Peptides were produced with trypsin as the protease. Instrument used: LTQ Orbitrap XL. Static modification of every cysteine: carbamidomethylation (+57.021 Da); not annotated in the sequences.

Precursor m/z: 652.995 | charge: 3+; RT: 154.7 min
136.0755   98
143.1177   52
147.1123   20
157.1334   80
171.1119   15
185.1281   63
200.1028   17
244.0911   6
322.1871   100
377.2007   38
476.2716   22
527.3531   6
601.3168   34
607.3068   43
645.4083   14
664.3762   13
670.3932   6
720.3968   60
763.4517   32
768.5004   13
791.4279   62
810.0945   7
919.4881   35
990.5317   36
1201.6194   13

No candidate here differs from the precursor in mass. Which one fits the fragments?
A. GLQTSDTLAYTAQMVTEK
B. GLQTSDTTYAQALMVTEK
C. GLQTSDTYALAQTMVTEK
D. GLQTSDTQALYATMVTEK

The answer is GLQTSDTTYAQALMVTEK, option B. Ion types: b and y; matched: 5 for A, 9 for B, 5 for C and 5 for D.

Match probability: 90%
Ion assignments:
- 136.08: imm Y
- 143.12: a2
- 147.11: y1
- 157.13: internal-AL-CO
- 171.11: b2
- 185.13: internal-AL
- 200.10: internal-AQ
- 377.20: y3
- 476.27: y4
- 607.31: y5
- 720.40: y6
- 791.43: y7
- 919.49: y8
- 990.53: y9